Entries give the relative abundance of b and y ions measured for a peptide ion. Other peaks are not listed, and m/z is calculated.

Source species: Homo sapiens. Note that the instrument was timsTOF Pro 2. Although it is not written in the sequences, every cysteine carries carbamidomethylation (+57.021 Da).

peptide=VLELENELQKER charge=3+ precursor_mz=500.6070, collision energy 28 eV
523.267,100 [y8 2+]
579.809,88 [y9 2+]
1045.527,80 [y8]
560.315,72 [y4]
458.746,71 [y7 2+]
663.351,70 [b11 2+]
455.286,63 [b4]
916.485,61 [y7]
342.202,54 [b3]
584.329,54 [b5]
698.372,53 [b6]

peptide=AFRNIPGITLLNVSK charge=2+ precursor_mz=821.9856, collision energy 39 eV
234.145,100 [y2]
447.256,89 [y4]
333.213,87 [y3]
774.472,74 [y7]
1083.631,73 [b10]
602.341,72 [b5]
375.214,62 [b3]
756.415,58 [b7]
1196.715,49 [b11]
1041.630,48 [y10]
970.547,45 [b9]
673.424,44 [y6]
1409.826,39 [b13]
869.499,38 [b8]
560.340,36 [y5]
489.257,35 [b4]
1496.858,30 [b14]
1268.757,29 [y12]
1310.758,26 [b12]
1154.714,25 [y11]
944.578,25 [y9]
699.394,14 [b6]

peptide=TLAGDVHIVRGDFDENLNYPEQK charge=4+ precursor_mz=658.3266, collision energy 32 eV
501.267,100 [y4]
275.171,52 [y2]
870.421,52 [b16 2+]
778.373,46 [y6]
404.214,42 [y3]
748.878,39 [b14 2+]
664.330,37 [y5]
1037.503,35 [y17 2+]
458.225,32 [b5]
1208.580,32 [y21 2+]
912.432,32 [y15 2+]
1173.062,32 [y20 2+]
694.352,30 [b7]
813.400,29 [b15 2+]
557.293,26 [b6]
906.504,18 [b9]
1249.570,18 [y10]
926.963,10 [b17 2+]
1134.543,9 [y9]

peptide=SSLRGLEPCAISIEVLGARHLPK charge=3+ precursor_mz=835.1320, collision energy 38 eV
244.166,100 [y2]
495.814,94 [y9 2+]
446.280,84 [y8 2+]
927.493,74 [b18 2+]
880.996,69 [y16 2+]
757.388,65 [b14 2+]
891.552,64 [y8]
716.935,61 [y13 2+]
778.468,56 [y7]
536.266,55 [b10 2+]
1130.615,45 [b21 2+]
1319.779,42 [y12]
721.447,42 [y6]
660.393,41 [y12 2+]
743.405,41 [b7]
990.621,39 [y9]
1005.544,39 [b19 2+]
1184.609,38 [b11]
692.866,34 [b13 2+]
1071.525,7 [b10]

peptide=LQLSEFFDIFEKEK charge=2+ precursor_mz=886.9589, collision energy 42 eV
571.309,100 [b5]
242.150,79 [b2]
865.445,78 [b7]
404.250,61 [y3]
442.266,54 [b4]
1531.768,54 [y12]
718.377,52 [b6]
793.445,52 [y6]
1331.652,50 [y10]
1055.541,48 [y8]
1418.684,44 [y11]
680.361,44 [y5]
355.234,36 [b3]
1093.556,31 [b9]
1202.609,19 [y9]
908.472,6 [y7]

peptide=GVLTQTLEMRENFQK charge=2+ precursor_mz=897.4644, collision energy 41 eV
952.467,100 [y7]
371.229,97 [b4]
821.426,72 [y6]
600.335,70 [b6]
1081.510,53 [y8]
842.462,46 [b8]

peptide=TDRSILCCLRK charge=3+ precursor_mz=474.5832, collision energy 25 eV
368.683,100 [y5 2+]
573.299,98 [b5]
736.359,73 [y5]
660.847,69 [y10 2+]
849.443,69 [y6]
416.298,63 [y3]
460.215,62 [b4]
576.329,48 [y4]
373.183,41 [b3]
686.383,33 [b6]